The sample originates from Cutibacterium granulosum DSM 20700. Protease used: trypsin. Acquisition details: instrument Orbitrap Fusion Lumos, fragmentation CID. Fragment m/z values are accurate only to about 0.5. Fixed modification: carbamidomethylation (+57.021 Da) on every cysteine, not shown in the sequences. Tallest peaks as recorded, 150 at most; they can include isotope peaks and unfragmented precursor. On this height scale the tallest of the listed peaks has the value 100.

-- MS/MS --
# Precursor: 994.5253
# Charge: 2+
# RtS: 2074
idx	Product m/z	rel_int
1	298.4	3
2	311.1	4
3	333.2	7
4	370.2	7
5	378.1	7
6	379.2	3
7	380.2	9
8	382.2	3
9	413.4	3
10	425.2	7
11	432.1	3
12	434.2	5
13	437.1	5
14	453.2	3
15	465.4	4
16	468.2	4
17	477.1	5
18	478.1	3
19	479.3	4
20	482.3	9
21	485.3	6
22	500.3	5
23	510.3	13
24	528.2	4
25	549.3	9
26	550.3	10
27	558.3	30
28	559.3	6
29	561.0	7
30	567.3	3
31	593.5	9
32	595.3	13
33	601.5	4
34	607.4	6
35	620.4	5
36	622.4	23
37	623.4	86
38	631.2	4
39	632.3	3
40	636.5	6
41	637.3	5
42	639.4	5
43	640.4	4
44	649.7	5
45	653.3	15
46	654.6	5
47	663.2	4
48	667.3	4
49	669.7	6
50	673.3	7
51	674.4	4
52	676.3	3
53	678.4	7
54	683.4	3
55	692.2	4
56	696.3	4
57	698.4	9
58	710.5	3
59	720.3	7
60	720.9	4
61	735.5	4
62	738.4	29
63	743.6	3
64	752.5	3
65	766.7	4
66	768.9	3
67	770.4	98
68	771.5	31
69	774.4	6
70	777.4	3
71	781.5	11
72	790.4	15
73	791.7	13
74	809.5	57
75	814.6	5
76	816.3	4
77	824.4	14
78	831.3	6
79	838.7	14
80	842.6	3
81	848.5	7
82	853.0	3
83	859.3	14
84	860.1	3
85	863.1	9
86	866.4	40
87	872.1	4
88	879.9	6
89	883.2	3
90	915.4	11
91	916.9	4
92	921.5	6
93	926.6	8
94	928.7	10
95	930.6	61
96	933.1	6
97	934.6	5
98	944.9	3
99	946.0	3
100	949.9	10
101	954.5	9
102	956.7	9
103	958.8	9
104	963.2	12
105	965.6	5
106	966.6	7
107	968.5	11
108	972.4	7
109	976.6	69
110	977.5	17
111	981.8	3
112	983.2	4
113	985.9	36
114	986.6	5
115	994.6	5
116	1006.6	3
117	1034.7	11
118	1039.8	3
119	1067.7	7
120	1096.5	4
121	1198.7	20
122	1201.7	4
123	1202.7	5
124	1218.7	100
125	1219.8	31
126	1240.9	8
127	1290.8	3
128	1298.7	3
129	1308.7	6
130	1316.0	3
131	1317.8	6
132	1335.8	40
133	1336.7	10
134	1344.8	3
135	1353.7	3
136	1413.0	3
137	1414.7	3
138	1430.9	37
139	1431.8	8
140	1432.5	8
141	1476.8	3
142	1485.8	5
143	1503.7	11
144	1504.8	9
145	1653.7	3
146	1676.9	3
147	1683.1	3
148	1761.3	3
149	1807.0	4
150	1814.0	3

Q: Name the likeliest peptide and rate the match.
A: AAQMRPDAIIMHPAPVNR (firm)

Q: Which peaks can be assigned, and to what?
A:
y4+: 485.3
b5+: 558.3
b5+ 13C: 559.3
y6-NH3+: 636.5
y6+: 653.3
b7-H2O+: 752.5
b7+: 770.4
b7+ 13C: 771.5
y7+: 790.4
b8-NH3+: 824.4
y8+: 921.5
b9+: 954.5
prec-H2O++: 985.9
y9+: 1034.7
b10+: 1067.7
b11+: 1198.7
y11+: 1218.7
y11+ 13C: 1219.8
b12-H2O+: 1317.8
b12+: 1335.8
b12+ 13C: 1336.7
b13-H2O+: 1414.7
y13+: 1430.9
y13+ 13C: 1431.8
b14-H2O+: 1485.8
b14+: 1503.7
b14+ 13C: 1504.8
b17+: 1814.0

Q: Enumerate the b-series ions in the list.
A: b5, b7, b9, b10, b11, b12, b14 and b17.

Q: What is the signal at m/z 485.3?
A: The peak at m/z 485.3 is the ion y4+, which here means the last 4 residues (PVNR), charge 1+.

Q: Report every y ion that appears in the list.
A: y4, y6, y7, y8, y9, y11 and y13.